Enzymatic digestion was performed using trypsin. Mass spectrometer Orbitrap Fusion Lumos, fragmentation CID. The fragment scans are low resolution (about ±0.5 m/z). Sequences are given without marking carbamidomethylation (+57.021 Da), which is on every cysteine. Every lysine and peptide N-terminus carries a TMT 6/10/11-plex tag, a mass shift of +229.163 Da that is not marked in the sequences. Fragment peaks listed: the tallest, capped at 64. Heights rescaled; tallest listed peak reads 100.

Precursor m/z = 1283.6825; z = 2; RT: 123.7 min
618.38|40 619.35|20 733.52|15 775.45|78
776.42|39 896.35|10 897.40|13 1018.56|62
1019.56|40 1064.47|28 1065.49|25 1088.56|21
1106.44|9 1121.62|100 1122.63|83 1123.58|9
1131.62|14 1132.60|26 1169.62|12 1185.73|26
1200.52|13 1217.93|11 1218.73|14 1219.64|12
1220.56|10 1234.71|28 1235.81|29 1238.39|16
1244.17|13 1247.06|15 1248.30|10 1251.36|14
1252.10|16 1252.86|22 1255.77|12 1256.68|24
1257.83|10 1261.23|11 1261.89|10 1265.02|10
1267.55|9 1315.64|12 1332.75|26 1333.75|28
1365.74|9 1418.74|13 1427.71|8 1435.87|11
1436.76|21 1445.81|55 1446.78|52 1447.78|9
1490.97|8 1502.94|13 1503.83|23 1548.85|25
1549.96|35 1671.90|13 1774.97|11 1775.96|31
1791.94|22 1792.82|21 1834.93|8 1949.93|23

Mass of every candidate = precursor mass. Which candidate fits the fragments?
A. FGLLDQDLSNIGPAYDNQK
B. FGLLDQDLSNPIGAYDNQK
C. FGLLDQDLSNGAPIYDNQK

Answer: A, FGLLDQDLSNIGPAYDNQK. Count of matched b and y ions: 16 for A, 12 for B and 13 for C.

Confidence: high
Annotation: {"618.38": "y3", "619.35": "y3+i", "733.52": "y4", "775.45": "b5", "776.42": "b5+i", "896.35": "y5 or y14^2", "1018.56": "b7", "1019.56": "b7+i", "1064.47": "y7", "1121.62": "y8", "1122.63": "y8+i", "1131.62": "b8", "1218.73": "b9", "1219.64": "b9+i", "1234.71": "y9", "1315.64": "b10-NH3", "1332.75": "b10", "1418.74": "y11-NH3", "1427.71": "b11-H2O", "1435.87": "y11", "1445.81": "b11", "1446.78": "b11+i", "1502.94": "b12", "1548.85": "y12", "1791.94": "y14", "1792.82": "y14+i"}